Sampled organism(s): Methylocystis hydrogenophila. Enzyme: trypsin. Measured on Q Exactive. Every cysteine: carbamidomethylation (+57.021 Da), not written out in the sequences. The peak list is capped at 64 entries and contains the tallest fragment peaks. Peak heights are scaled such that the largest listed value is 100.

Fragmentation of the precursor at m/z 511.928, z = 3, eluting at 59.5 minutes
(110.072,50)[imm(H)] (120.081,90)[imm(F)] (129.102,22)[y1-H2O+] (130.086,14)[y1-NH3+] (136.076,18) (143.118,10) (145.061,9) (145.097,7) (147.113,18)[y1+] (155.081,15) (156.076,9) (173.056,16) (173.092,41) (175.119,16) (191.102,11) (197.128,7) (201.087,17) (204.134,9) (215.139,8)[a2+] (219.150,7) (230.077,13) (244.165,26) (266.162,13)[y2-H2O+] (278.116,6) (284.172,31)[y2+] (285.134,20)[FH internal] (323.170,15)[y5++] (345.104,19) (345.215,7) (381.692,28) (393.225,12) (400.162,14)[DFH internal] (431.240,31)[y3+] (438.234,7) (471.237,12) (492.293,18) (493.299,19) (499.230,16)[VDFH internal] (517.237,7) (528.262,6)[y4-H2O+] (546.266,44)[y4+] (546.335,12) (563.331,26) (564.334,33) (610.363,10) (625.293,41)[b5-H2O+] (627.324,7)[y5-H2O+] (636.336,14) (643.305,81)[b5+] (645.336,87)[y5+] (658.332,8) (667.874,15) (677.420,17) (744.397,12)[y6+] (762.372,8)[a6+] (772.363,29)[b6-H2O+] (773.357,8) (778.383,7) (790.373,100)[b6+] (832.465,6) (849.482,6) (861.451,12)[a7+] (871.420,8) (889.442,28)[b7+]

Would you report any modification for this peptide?
No modification to report.

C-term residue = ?
That is lysine (K).

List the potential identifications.
ELREDFVVDFHK [99%]

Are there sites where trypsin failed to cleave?
1 skipped, after R3.

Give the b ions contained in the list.
b5, b6 and b7.